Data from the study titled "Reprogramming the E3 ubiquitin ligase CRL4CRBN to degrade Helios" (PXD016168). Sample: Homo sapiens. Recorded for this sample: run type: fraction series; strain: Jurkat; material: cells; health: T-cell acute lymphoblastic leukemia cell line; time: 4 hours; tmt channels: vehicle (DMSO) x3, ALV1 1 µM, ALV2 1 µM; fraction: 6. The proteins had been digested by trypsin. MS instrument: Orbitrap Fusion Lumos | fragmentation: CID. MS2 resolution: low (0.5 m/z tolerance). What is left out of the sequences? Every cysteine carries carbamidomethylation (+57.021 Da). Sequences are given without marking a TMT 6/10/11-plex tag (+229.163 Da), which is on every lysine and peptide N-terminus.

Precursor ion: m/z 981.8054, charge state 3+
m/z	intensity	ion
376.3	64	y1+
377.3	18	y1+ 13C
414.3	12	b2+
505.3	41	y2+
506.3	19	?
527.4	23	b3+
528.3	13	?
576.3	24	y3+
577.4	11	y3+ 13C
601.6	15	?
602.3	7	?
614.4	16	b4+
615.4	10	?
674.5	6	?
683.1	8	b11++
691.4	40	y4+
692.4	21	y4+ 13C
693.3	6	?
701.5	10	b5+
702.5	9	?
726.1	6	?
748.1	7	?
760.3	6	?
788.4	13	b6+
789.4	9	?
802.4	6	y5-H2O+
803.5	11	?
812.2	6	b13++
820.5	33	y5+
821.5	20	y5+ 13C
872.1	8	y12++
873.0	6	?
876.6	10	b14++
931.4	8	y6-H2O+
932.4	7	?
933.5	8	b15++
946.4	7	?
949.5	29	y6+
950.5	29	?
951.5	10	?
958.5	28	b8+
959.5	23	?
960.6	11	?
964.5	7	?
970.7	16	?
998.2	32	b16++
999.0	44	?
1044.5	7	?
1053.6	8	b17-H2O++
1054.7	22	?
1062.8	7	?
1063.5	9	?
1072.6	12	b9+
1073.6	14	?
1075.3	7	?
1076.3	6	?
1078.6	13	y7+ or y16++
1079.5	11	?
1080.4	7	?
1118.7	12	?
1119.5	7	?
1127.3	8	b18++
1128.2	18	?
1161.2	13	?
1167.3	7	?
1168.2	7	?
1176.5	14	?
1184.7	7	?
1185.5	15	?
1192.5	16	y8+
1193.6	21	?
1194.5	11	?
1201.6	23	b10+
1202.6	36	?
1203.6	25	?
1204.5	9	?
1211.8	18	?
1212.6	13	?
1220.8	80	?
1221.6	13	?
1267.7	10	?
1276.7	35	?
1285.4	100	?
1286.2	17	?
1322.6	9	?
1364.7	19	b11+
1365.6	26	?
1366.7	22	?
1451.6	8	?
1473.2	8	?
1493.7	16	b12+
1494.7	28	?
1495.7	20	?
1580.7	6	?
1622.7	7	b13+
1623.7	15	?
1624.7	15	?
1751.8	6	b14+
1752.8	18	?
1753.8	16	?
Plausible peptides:
- ALLSSSGLNEYEEENEEEDAEK | almost certain
Modified residues: only the fixed ones | Theoretical neutral mass: 2942.3922 Da | Cleavages seen: 19 of 21 | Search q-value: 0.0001 | Protein match: Sodium-dependent glucose transporter 1 (MFSD4B, Q5TF39) | Protein positions: 427-448 | Precursor neutral mass: 2942.394 Da | Order not shown by the fragments: A1-L2, G7-L8